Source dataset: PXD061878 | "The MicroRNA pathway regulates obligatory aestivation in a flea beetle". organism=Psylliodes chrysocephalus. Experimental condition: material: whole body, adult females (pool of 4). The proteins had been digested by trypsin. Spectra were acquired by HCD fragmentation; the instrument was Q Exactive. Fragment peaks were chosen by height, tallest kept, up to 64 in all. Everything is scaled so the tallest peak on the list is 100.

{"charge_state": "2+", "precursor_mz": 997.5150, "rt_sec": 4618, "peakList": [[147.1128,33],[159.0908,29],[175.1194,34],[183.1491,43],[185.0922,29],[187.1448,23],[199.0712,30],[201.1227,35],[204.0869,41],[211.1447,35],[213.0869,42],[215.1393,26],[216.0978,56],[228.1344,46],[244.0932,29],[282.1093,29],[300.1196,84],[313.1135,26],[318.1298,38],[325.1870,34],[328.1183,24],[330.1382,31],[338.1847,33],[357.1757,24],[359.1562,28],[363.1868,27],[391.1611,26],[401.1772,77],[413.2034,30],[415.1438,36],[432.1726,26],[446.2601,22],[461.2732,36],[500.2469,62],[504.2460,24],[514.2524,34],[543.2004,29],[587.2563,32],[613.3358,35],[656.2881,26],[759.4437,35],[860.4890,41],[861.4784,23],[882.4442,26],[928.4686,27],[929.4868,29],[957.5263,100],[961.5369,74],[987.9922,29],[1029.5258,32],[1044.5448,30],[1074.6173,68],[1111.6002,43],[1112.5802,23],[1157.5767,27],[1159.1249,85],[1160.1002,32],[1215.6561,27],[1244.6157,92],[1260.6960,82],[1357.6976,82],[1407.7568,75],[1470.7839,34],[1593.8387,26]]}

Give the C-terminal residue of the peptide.
Lysine, written K.

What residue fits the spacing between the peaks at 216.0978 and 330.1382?
The interval measures 114.0404 and matches asparagine (N), residue mass 114.0429.

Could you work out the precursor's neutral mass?
1993.015 Da. Working: subtract the proton mass 1.00728 from the m/z, then multiply by 2.

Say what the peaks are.
147.1128 y1+, 159.0908 immonium W, 199.0712 b2-NH3+, 216.0978 b2+, 313.1135 b3-NH3+, 330.1382 b3+, 401.1772 b4+, 461.2732 y4+, 587.2563 b5+, 759.4437 y8+, 860.4890 y9+, 961.5369 y10+, 1074.6173 y11+, 1260.6960 y12+, 1407.7568 y13+, 1593.8387 y14+

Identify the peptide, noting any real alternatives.
TNNAWFWLTTGAAVNLSK (prob. 99%)